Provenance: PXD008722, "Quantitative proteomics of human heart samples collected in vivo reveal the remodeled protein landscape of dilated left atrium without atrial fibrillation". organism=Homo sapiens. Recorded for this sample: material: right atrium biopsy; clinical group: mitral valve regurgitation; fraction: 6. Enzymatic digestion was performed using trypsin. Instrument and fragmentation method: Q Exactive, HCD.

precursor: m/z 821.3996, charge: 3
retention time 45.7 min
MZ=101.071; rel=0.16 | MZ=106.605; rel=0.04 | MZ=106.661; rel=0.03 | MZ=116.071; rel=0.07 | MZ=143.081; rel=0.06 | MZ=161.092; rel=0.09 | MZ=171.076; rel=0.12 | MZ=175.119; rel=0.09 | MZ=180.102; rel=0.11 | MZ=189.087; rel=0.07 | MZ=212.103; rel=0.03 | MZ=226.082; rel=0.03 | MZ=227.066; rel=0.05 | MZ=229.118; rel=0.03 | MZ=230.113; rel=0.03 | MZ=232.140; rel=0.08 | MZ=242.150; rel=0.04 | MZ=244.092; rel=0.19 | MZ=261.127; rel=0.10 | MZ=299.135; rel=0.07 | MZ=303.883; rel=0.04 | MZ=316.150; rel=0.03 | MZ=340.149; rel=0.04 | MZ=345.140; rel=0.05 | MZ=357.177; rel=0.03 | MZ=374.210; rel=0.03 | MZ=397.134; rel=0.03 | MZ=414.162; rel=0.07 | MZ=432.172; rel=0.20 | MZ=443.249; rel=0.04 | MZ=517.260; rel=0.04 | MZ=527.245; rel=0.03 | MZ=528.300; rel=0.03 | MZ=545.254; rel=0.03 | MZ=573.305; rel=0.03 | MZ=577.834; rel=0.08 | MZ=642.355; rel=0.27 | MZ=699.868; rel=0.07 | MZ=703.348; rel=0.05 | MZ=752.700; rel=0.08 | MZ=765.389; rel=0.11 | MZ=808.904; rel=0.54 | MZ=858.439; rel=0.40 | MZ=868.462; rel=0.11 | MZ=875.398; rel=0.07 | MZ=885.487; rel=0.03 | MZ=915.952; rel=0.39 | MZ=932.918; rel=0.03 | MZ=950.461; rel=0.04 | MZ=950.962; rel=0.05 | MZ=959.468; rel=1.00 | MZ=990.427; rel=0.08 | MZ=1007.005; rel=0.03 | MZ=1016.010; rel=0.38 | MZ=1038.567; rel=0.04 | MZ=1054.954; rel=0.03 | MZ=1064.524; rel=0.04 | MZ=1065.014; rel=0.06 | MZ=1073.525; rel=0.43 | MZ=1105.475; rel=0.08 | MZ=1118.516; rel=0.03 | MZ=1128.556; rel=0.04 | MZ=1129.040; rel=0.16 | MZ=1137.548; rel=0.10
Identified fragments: {"175.12": "y1", "885.49": "y7", "443.25": "y7²⁺", "528.30": "y9²⁺", "577.83": "y10²⁺", "642.36": "y11²⁺", "699.87": "y12²⁺", "765.39": "y13²⁺", "808.90": "y14²⁺", "858.44": "y15²⁺", "915.95": "y16²⁺", "959.47": "y17²⁺", "1016.01": "y18²⁺", "1073.53": "y19²⁺", "1137.55": "y20²⁺", "189.09": "b2", "432.17": "b4", "545.25": "b5", "868.46": "y7-NH3", "1038.57": "y9-NH3", "950.46": "y17-H2O²⁺", "950.96": "y17-NH3²⁺", "1007.01": "y18-H2O²⁺", "1064.52": "y19-H2O²⁺", "1065.01": "y19-NH3²⁺", "1128.56": "y20-H2O²⁺", "1129.04": "y20-NH3²⁺", "171.08": "b2-H2O", "299.14": "b3-H2O", "414.16": "b4-H2O", "527.25": "b5-H2O", "161.09": "a2", "517.26": "a5", "212.10": "internal-TQ-H2O", "229.12": "internal-DL", "230.11": "internal-TQ", "244.09": "internal-QD", "316.15": "internal-DLS", "345.14": "internal-TQD", "357.18": "internal-QDL", "101.07": "Q immonium"}
Likeliest peptide: STQDLSDVSMDEVGIPLRNTER - 99%
Modified residues: none
Calculated monoisotopic mass: 2461.1755 Da
Matched intensity: 82%
Backbone bonds with an ion: 14 of 21
Protein match: Sorbin and SH3 domain-containing protein 1 (SORBS1, Q9BX66)
Taxon: Homo sapiens
Observed mass: 2461.177 Da
Order not shown by the fragments: S1-T2, G14-I15, P16-E21